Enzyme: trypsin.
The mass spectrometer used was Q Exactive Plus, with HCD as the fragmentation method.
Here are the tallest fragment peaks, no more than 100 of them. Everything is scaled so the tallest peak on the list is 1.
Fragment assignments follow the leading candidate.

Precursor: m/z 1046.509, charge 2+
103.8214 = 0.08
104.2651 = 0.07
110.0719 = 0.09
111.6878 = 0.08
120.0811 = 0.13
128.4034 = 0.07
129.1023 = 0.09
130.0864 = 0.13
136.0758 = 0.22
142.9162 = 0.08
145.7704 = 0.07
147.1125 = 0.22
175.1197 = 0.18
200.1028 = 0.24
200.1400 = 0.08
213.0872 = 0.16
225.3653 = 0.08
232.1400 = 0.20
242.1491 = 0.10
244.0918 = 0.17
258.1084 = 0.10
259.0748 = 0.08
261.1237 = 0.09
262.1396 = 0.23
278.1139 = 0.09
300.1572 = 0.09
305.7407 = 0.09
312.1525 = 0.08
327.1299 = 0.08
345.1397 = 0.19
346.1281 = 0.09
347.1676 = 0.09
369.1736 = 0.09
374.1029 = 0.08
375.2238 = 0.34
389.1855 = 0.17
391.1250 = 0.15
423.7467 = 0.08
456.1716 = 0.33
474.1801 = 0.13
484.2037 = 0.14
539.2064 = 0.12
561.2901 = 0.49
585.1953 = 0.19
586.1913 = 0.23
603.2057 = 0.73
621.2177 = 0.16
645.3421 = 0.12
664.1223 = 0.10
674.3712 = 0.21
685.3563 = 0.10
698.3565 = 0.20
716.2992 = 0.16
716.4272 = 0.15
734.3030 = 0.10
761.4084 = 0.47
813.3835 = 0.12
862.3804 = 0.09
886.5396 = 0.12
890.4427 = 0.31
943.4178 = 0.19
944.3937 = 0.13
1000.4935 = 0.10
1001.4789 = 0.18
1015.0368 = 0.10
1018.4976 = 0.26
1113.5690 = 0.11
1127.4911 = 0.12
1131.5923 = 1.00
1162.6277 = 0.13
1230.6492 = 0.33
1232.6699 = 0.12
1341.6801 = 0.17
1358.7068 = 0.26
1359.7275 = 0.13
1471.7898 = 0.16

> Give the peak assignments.
* 147.1125 = y1
* 262.1396 = y2
* 375.2238 = y3
* 561.2901 = y5
* 674.3712 = y6
* 761.4084 = y7
* 890.4427 = y8
* 1018.4976 = y9
* 1131.5923 = y10
* 1230.6492 = y11
* 1358.7068 = y12
* 1471.7898 = y13
* 346.1281 = b3
* 474.1801 = b4
* 621.2177 = b5
* 734.3030 = b6
* 129.1023 = y1-H2O
* 130.0864 = y1-NH3
* 1000.4935 = y9-H2O
* 1001.4789 = y9-NH3
* 1113.5690 = y10-H2O
* 1341.6801 = y12-NH3
* 213.0872 = b2-H2O
* 456.1716 = b4-H2O
* 603.2057 = b5-H2O
* 716.2992 = b6-H2O
* 943.4178 = b8-H2O
* 944.3937 = b8-NH3
* 242.1491 = int LQ
* 244.0918 = int DQ
* 258.1084 = int QE
* 300.1572 = int LGE
* 327.1299 = int TDQ-H2O
* 345.1397 = int TDQ
* 389.1855 = int QM[Oxidation]L
* 391.1250 = int DQM[Oxidation]

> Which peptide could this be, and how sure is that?
ETDQM[Oxidation]LQVLQESLGELDK
How sure: 99%

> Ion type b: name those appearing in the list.
b3, b4, b5 and b6.

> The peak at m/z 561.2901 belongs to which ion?
The identity of the m/z 561.2901 peak is y5: the last 5 residues (GELDK), charge 1+.